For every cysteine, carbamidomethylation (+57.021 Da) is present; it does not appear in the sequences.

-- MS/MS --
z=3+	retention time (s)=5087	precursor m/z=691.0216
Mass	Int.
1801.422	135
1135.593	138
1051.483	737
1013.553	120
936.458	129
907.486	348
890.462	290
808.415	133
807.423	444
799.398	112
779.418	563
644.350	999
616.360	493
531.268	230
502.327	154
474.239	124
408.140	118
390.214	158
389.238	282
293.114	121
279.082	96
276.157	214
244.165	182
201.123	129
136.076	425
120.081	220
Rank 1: YRGPGIYEDLQNYILEK (prob. 99%)
Monoisotopic mass: 2070.0422 Da
Bond coverage: 11 of 16
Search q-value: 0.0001
Species: Rattus norvegicus
Peak identities:
ion	m/z
Y immonium	136.076
y2	276.157
int. YE	293.114
y3	389.238
y6^2	390.214
int. YED	408.140
b4	474.239
y4	502.327
b5	531.268
b6	644.350
y6	779.418
y13^2	799.398
b7	807.423
y7-NH3	890.462
y7	907.486
b8	936.458
b9	1051.483
y9	1135.593

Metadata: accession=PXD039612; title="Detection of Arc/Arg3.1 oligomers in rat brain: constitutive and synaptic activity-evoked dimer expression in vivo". Biological source: Rattus norvegicus. The sample was digested using trypsin. For these measurements the instrument was Orbitrap Exploris 480 and fragmentation was done by HCD.